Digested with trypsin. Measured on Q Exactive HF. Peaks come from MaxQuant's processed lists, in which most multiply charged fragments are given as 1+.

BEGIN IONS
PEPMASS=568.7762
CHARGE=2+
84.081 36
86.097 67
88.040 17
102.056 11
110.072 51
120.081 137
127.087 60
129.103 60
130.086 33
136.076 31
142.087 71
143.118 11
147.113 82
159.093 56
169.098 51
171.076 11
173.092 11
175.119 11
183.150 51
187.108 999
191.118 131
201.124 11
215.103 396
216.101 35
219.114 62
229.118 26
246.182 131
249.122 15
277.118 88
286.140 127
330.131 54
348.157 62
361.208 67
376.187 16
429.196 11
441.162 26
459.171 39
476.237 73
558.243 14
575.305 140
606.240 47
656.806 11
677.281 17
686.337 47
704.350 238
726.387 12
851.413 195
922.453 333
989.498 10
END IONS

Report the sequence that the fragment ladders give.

Precursor m/z = 568.7762, charge = 2+, neutral mass = 1135.538 Da.

y series, reading in from the C-terminus, initial value water plus a proton (19.018):
y1 147.113: +128.095 = K
y2 246.182: +99.069 = V
y3 361.208: +115.026 = D
y4 476.237: +115.029 = D
y5 575.305: +99.068 = V
y6 704.350: +129.045 = E
y7 851.413: +147.063 = F
y8 922.453: +71.040 = A
Intact peptide (MH+) less the final y ion: 214.09 = a gap that fits D + V (order open)

For the b series, read from the N-terminus and start from a proton (1.007):
b2 215.103: +214.096 = a gap that fits D + V (order open)
b3 286.140: +71.037 = A

Together the steps give [214.096 Da]AFEVDDVK, with each open stretch written as its mass.

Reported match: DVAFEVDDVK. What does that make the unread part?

Gap 214.096 -> DV (214.095)
The peptide's calculated mass is 1135.540 Da.

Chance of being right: 99%
Ion assignments: imm. K-NH3 = 84.081; a(1) = 88.040; imm. E = 102.056; imm. F = 120.081; y(1)-H2O = 129.103; y(1)-NH3 = 130.086; y(1) = 147.113; a(2) = 187.108; int. AF-CO = 191.118; int. EV-CO = 201.124; b(2) = 215.103; int. AF = 219.114; int. EV = 229.118; y(2) = 246.182; int. FE-CO = 249.122; int. FE = 277.118; b(3) = 286.140; int. VDD = 330.131; int. AFE = 348.157; y(3) = 361.208; int. FEV = 376.187; int. VDDV = 429.196; int. EVDD = 459.171; y(4) = 476.237; y(5) = 575.305; y(6)-H2O = 686.337; y(6) = 704.350; y(7) = 851.413; y(8) = 922.453